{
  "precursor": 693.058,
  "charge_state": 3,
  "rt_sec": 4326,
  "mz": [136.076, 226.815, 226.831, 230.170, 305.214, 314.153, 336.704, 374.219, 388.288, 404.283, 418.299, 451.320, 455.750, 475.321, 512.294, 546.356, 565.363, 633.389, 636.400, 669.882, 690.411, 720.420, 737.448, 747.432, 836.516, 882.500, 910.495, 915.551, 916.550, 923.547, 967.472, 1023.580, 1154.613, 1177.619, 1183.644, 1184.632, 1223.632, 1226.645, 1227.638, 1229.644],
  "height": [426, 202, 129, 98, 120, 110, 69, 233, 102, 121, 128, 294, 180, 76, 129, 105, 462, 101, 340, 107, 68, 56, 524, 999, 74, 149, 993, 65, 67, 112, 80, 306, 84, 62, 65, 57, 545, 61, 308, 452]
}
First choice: [TMTpro]-VAASGGYLMSVTANK[TMTpro] (prob. 0.99)
Elemental formula: C79[13C]14H155N19[15N]4O27S | Intensity explained: 69% | Cleavages seen: 14 of 14 | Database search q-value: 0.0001 | Protein: SohB protein, peptidase U7 family (sohB, Q6ML34) | Position in protein: 164-178 | Organism: Bdellovibrio bacteriovorus | Residues whose order the peaks leave open: none
Identified fragments: 451.32 -> y1; 565.36 -> y2; 636.40 -> y3; 737.45 -> y4; 836.52 -> y5; 923.55 -> y6; 404.28 -> b1; 475.32 -> b2; 546.36 -> b3; 633.39 -> b4; 690.41 -> b5; 747.43 -> b6; 910.50 -> b7; 1023.58 -> b8; 1154.61 -> b9; 720.42 -> y4-NH3; 1223.63 -> b10-H2O; 882.50 -> a7; 136.08 -> imm. Y; 305.21 -> whole tag

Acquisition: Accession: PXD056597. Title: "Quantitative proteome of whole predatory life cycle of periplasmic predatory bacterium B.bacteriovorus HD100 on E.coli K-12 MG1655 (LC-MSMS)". Sampled organism(s): Bdellovibrio bacteriovorus HD100. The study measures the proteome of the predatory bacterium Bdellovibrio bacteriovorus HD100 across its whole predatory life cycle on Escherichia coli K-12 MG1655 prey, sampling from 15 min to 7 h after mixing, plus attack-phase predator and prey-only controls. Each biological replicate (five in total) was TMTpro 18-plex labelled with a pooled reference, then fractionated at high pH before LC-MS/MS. Experimental condition: strain: HD100 and K-12 MG1655; material: cell pellet; genotype: wild type; medium: Ca/HEPES buffer. The proteins were cleaved with trypsin. The data come from Orbitrap Fusion Lumos.